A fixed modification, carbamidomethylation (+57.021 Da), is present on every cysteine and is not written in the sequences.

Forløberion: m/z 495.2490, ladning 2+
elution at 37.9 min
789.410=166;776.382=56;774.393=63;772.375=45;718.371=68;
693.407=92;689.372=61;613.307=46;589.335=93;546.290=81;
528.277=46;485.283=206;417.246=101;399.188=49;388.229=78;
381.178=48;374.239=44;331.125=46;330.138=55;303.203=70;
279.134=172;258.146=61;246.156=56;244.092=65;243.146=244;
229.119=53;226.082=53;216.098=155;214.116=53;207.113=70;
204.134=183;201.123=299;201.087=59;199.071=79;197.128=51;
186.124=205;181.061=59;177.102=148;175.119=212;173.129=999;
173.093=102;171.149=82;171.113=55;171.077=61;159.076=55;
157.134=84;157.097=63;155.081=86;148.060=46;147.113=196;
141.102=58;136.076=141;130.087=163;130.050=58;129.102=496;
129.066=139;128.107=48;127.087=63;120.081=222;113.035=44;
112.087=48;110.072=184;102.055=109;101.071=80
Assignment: TNDLENVGK
Probability: 0.99
Alternative assignments: none
Formula: C40H68N12O17; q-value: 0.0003; Residues the ladder does not order: T1-N2
Ions assigned:
147.11 y1
204.13 y2
303.20 y3
417.25 y4
546.29 y5
774.39 y7
216.10 b2
331.13 b3
129.10 y1-18
130.09 y1-17
186.12 y2-18
528.28 y5-18
199.07 b2-17
102.06 imm E

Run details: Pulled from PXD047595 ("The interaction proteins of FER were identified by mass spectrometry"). The sample was prepared from Arabidopsis thaliana. The sample: genotype: FER-GFP transgenic; treatment: FER-GFP pull-down. The enzyme used for digestion was trypsin. How were the spectra acquired? On Q Exactive Plus, using HCD.